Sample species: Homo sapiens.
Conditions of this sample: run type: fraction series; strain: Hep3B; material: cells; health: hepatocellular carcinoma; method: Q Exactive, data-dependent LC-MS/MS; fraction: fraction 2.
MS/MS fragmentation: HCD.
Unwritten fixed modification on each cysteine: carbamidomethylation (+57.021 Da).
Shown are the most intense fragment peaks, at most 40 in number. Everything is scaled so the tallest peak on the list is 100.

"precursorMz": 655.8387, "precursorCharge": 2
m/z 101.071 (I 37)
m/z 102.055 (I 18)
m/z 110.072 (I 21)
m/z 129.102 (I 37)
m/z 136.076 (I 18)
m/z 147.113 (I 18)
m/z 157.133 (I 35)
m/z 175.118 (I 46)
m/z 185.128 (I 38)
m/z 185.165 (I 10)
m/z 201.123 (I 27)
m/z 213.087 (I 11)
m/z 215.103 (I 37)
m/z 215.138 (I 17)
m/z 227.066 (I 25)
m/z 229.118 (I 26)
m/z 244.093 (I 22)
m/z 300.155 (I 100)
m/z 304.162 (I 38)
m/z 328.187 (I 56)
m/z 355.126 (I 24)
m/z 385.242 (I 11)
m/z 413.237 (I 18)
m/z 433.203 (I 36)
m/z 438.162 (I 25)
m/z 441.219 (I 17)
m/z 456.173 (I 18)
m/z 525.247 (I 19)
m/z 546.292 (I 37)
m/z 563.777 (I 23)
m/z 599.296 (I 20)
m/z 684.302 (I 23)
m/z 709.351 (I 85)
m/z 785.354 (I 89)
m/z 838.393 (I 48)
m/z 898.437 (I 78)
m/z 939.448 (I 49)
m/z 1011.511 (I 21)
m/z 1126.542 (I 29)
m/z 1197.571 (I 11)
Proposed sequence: IADLLTNEHER
Certainty: secure, 99%
Molecular formula: C55H91N17O20
Calculated monoisotopic mass: 1309.6626 Da
Backbone bonds with an ion: 9 of 10
Protein match: Catenin delta-1 (CTNND1, O60716)
Location: 715-725
Fragment assignments: 300.155 is b3, 785.354 is y6, 898.437 is y7, 175.118 is y1, 304.162 is y2, 185.128 is b2, 157.133 is a2, 1126.542 is y9, 201.123 is internal DL-CO, 229.118 is internal DL, 684.302 is y5, 563.777 is y9++, 244.093 is internal NE, 110.072 is imm. H, 1011.511 is y8, 599.296 is y10++, 102.055 is imm. E, 413.237 is b4, 441.219 is y3, 215.138 is internal LT, 385.242 is a4, 1197.571 is y10